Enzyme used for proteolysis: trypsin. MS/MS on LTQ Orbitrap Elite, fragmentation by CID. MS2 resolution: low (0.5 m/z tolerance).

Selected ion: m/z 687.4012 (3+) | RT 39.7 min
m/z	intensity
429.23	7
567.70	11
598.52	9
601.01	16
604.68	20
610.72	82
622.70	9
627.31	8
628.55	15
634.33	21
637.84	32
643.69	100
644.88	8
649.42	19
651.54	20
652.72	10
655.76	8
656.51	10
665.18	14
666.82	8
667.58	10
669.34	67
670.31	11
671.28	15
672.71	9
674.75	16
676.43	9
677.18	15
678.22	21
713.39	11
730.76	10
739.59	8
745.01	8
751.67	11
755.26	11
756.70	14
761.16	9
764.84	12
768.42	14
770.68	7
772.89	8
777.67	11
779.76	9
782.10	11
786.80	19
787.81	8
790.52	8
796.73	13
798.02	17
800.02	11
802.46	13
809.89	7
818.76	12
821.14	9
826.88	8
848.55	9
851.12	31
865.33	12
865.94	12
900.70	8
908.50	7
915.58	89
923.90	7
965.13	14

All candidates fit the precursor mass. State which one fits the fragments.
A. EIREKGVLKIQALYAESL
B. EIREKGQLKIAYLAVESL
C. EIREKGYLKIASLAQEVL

C, which is EIREKGYLKIASLAQEVL. b and y ions matched in the spectrum: 6 for A, 8 for B and 10 for C.

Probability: 98%
Assignments: 610.72 is b16³⁺; 643.69 is b17³⁺; 651.54 is b11²⁺; 656.51 is b5; 674.75 is y12²⁺; 713.39 is b6; 751.67 is b13²⁺; 851.12 is b15²⁺; 900.70 is y16-H2O²⁺; 915.58 is b16²⁺; 965.13 is b17²⁺